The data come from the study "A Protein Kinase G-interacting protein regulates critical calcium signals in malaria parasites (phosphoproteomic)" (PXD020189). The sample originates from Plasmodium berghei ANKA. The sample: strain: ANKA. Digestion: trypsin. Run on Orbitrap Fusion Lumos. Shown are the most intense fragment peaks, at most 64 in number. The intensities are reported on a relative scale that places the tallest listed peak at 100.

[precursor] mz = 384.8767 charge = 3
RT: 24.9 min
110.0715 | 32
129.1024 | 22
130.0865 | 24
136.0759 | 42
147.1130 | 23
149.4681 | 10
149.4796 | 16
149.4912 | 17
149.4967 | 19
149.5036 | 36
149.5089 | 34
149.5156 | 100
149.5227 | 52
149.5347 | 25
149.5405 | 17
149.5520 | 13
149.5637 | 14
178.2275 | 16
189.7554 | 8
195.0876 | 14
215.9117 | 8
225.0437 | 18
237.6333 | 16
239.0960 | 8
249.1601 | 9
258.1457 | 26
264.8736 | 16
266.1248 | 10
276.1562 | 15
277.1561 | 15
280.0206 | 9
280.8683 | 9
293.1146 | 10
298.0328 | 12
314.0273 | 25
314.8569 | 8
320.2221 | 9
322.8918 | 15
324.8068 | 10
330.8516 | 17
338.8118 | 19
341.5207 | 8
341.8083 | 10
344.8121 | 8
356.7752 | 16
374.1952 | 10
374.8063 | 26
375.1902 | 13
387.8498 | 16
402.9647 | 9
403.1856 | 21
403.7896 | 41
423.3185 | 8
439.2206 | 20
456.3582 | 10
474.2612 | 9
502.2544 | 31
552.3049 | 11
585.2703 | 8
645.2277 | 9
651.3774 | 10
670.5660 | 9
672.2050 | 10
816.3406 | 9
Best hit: AGHHVVIYEK
Certainty: 0.99
Modifications: none; Molecular formula: C53H81N15O14; Precursor mass error: -0.4 ppm; Explained intensity: 28%; Bond coverage: 7 of 9; Source protein: glutamate synthase (NADH) (PBANKA_1009500, A0A509AMP0); Location: 2495-2504; Species: Plasmodium berghei; Measured neutral mass: 1151.608 Da; Order taken from the database: A1-H3
Peak labels:
m/z 136.0759: Imm-Y
m/z 110.0715: Imm-H
m/z 502.2544: b5
m/z 258.1457: y2-H2O
m/z 130.0865: y1-NH3
m/z 147.1130: y1
m/z 129.1024: y1-H2O
m/z 403.1856: b4
m/z 439.2206: y3
m/z 276.1562: y2
m/z 375.1902: a4
m/z 552.3049: y4
m/z 266.1248: b3
m/z 651.3774: y5
m/z 374.1952: internal-HHV
m/z 474.2612: a5